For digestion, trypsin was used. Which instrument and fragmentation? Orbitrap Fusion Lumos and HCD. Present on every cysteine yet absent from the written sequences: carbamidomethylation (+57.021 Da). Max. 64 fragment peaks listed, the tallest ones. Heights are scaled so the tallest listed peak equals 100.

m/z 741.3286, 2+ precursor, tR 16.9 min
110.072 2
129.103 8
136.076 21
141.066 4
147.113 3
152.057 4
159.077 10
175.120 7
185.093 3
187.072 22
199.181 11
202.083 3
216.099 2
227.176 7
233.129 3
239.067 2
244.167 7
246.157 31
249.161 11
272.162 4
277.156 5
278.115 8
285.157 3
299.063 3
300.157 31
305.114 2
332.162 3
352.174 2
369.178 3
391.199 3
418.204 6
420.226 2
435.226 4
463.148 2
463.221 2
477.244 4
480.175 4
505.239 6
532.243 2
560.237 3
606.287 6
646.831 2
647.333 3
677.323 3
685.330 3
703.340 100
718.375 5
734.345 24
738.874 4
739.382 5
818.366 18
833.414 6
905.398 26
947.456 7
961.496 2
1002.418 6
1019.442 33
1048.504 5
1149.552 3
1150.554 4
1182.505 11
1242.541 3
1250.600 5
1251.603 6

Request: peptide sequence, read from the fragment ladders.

A precursor at m/z 741.3286 with charge 2+ means a neutral mass of 1480.643 Da.

y ions, from the C-terminus, starting at water plus a proton (19.018):
y1 175.120: +156.102 = R
y2 246.157: +71.037 = A
y4 418.204: +172.047 = possibly D + G
y5 505.239: +87.035 = S
y6 606.287: +101.048 = T
y7 703.340: +97.053 = P
y8 818.366: +115.026 = D
y9 905.398: +87.032 = S
y10 1019.442: +114.044 = N
y11 1182.505: +163.063 = Y
What remains between the final y ion and the whole peptide (MH+)? 299.14 = possibly L/I + W

We read the b series from the N-terminus, starting from a proton (1.007):
b? 187.072: +186.065 = possibly W, or A + D, or E + G
b? 300.157: +113.085 = L/I
b? 463.221: +163.064 = Y

That gives {186.065}LYNSDPTS{172.047}AR; these steps do not settle the rest. Each L may be isoleucine.

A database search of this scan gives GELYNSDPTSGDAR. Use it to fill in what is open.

186.065 Da is GE, whose residues add up to 186.064.
172.047 Da is GD, whose residues add up to 172.048.
Whole peptide: calculated 1480.643 Da, measured 1480.643.

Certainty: 0.99
Peaks accounted for: 175.120 [y1]; 246.157 [y2]; 418.204 [y4]; 505.239 [y5]; 606.287 [y6]; 703.340 [y7]; 352.174 [y7^2+]; 818.366 [y8]; 905.398 [y9]; 1019.442 [y10]; 1182.505 [y11]; 187.072 [b2]; 300.157 [b3]; 463.221 [b4]; 685.330 [y7-H2O]; 1002.418 [y10-NH3]; 560.237 [b5-NH3]; 159.077 [a2]; 272.162 [a3]; 435.226 [a4]; 202.083 [int NS]; 249.161 [int LY-CO]; 277.156 [int LY]; 278.115 [int YN]; 391.199 [int LYN]; 480.175 [int YNSD]; 136.076 [immonium Y]